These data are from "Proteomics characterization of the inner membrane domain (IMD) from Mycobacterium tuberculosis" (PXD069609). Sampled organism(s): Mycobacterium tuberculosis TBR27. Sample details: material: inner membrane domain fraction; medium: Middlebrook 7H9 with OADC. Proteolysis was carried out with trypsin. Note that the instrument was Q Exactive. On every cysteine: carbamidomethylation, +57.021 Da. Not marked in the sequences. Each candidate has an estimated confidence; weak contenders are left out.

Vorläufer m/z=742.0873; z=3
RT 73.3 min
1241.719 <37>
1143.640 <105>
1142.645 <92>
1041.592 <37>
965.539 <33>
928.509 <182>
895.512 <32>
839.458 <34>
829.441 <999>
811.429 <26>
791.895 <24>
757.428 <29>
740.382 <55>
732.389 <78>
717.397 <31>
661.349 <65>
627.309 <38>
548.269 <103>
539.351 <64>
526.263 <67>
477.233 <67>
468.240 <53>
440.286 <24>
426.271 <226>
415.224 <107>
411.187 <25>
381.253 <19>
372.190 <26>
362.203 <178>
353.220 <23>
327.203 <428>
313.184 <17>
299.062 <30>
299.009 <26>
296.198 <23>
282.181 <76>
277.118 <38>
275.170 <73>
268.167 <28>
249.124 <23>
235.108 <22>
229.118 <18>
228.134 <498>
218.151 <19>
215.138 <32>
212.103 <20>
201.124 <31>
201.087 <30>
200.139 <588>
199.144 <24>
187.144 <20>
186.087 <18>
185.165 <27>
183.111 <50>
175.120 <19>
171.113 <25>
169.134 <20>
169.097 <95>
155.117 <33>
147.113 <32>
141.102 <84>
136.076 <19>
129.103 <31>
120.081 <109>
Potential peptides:
* NIVVIGSGATAVTLVPALADSGAK, probability 99%
Calculated monoisotopic mass: 2223.2474 Da
Precursor mass error: -3.3 ppm
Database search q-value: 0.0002
Protein: FAD-containing monooxygenase EthA (ethA, P9WNF9)
Protein positions: 177-200
Neutral mass: 2223.240 Da
Order not shown by the fragments: N1-I2, G6-A11
Annotated peaks:
1241.719 <37> [y(13)]
1143.640 <105> [y(12) isotope]
1142.645 <92> [y(12)]
1041.592 <37> [y(11)]
965.539 <33> [b(11)-18]
928.509 <182> [y(10)]
895.512 <32> [?]
839.458 <34> [?]
829.441 <999> [y(9)]
811.429 <26> [y(9)-18]
791.895 <24> [?]
757.428 <29> [?]
740.382 <55> [?]
732.389 <78> [y(8)]
717.397 <31> [?]
661.349 <65> [y(7)]
627.309 <38> [?]
548.269 <103> [y(6)]
539.351 <64> [b(5)]
526.263 <67> [?]
477.233 <67> [y(5)]
468.240 <53> [internal PALAD]
440.286 <24> [?]
426.271 <226> [b(4)]
415.224 <107> [y(9)^2]
411.187 <25> [?]
381.253 <19> [internal LVPA]
372.190 <26> [?]
362.203 <178> [y(4)]
353.220 <23> [internal PALA]
327.203 <428> [b(3)]
313.184 <17> [?]
299.062 <30> [?]
299.009 <26> [?]
296.198 <23> [?]
282.181 <76> [internal PAL]
277.118 <38> [?]
275.170 <73> [y(3)]
268.167 <28> [internal VPA]
249.124 <23> [?]
235.108 <22> [?]
229.118 <18> [?]
228.134 <498> [b(2)]
218.151 <19> [y(2)]
215.138 <32> [internal TL]
212.103 <20> [?]
201.124 <31> [y(2)-17]
201.087 <30> [?]
200.139 <588> [a(2)]
199.144 <24> [internal VV]
187.144 <20> [internal TL-28]
186.087 <18> [?]
185.165 <27> [?]
183.111 <50> [?]
175.120 <19> [?]
171.113 <25> [internal IG]
169.134 <20> [?]
169.097 <95> [internal PA]
155.117 <33> [?]
147.113 <32> [y(1)]
141.102 <84> [internal PA-28]
136.076 <19> [?]
129.103 <31> [y(1)-18]
120.081 <109> [?]